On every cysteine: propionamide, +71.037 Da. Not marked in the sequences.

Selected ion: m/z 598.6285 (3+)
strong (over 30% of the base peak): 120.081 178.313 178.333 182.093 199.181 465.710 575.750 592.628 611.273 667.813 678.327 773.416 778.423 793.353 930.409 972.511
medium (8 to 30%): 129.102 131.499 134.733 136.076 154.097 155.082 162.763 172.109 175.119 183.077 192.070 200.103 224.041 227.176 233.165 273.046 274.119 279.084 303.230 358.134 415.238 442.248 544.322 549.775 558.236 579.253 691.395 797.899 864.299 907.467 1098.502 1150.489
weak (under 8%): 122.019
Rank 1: QAFILAGYHDVETCR
Certainty: 0.99
Modified residues: only the fixed ones
Precursor mass error: +3.9 ppm
Intensity explained: 57%
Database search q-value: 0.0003
Precursor neutral mass: 1792.864 Da
Order not shown by the fragments: Q1-A2, F3-I4, G7-Y8, E12-C14
Marked peaks: 667.81 is y11++ | 120.08 is F immonium | 465.71 is y7++ | 793.35 is y6 | 199.18 is IL-CO internal | 930.41 is y7 | 611.27 is y10++ | 678.33 is y5 | 575.75 is y9++ | 592.63 is precursor-H2O+++ | 182.09 is b2-H2O | 579.25 is y4 | 227.18 is IL internal | 797.90 is y13++ | 136.08 is Y immonium | 1150.49 is y9 | 175.12 is y1 | 442.25 is b4-H2O | 200.10 is b2 | 172.11 is a2 | 549.78 is b10-H2O++ | 183.08 is b2-NH3

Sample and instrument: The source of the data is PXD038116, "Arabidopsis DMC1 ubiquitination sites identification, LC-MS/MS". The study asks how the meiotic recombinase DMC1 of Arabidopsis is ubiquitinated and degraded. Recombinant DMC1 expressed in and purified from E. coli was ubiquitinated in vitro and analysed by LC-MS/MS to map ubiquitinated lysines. Experimental condition: organism: Arabidopsis thaliana; material: recombinant DMC1 protein purified from Escherichia coli; treatment: in vitro ubiquitination assay. Proteins were proteolysed with trypsin. Measurements were performed with Orbitrap Fusion Lumos as the instrument.